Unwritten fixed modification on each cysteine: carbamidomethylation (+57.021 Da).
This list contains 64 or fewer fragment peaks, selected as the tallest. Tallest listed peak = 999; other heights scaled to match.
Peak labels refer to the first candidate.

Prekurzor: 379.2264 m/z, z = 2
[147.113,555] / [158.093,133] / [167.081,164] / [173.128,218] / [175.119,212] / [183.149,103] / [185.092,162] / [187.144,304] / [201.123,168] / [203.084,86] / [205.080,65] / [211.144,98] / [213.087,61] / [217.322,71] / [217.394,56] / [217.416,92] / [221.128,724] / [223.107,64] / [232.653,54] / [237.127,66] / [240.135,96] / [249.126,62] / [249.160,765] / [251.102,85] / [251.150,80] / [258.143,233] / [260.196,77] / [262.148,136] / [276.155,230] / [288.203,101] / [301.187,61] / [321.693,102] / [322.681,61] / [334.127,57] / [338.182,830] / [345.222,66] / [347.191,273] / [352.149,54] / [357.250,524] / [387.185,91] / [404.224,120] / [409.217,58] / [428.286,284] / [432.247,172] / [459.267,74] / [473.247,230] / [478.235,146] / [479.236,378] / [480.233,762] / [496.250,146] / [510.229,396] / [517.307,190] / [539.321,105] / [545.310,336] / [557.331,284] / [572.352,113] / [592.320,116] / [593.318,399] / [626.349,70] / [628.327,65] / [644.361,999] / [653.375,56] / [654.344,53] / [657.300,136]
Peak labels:
mz,ion
644.361,y6
147.113,y1
357.250,y3
557.331,y5
428.286,y4
173.128,a2
201.123,b2
539.321,y5-18
260.196,y2
626.349,y6-18
322.681,y6^2
Best hit: LSEAPLK
Est. probability: 99%
Modified residues: none
Chemical formula: C34H60N8O11
Precursor mass error: +0.1 ppm
Intensity explained: 25%
Bonds covered: 6 of 6
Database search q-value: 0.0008
Source protein: UDP-glucose ceramide glucosyltransferase-like 1 (UGGT2, A0AAA9RVW3)
Taxon: Bos taurus

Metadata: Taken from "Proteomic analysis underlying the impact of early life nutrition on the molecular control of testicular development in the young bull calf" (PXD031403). The sample is from Bos taurus. The sample: material: testes parenchyma. Proteins were proteolysed with trypsin. Note that the data were acquired on Q Exactive with HCD fragmentation.